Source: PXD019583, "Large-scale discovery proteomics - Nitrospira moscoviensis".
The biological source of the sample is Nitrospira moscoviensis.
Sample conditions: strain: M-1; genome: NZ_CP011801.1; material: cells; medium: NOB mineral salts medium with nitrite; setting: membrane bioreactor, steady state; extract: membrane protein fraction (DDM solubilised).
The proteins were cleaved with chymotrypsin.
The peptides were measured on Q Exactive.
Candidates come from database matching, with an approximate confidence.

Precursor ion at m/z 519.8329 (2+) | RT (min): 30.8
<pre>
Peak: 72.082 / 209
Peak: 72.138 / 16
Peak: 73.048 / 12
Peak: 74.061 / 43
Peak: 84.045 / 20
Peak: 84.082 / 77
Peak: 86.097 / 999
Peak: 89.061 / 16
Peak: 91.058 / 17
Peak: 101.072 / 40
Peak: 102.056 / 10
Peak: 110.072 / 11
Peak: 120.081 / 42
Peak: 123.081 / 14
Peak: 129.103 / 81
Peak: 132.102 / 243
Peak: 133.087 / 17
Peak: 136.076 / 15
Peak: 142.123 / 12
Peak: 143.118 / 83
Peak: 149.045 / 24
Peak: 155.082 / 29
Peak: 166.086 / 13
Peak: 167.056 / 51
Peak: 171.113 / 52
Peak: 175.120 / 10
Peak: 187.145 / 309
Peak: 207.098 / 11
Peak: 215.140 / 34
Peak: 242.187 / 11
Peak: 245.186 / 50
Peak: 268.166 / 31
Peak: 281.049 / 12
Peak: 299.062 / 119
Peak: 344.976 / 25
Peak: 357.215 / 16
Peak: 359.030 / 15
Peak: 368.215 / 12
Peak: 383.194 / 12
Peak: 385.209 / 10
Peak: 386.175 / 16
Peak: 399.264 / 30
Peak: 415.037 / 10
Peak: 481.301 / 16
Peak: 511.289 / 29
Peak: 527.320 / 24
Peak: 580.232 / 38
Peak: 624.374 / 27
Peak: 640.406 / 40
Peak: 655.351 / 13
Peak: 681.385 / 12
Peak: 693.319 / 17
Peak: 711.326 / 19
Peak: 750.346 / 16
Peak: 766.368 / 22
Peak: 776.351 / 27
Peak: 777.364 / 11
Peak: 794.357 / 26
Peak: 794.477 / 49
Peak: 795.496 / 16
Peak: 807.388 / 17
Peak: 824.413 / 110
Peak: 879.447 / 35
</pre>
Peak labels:
imm(L/I): 86.097
y1+: 132.102
imm(V): 72.082
a2+: 143.118
imm(K-NH3): 84.082
b2+: 171.113
y2+: 245.186
b8+: 794.477
b6+: 640.406
int. LPG: 268.166
y4+: 399.264
int. PG: 155.082
b5+: 527.320
int. IKD: 357.215
int. DLPG: 383.194
int. IK: 242.187
Call: VAIKDLPGLL
P(correct): 99%
Elemental formula: C49H87N11O13; Calculated mass: 1037.6485 Da; Intensity explained: 57%; Cleavages seen: 5 of 9; Neutral mass: 1037.651 Da; Specificity: one end was not made by the enzyme; Order not shown by the fragments: V1-A2, I3-D5, P7-G8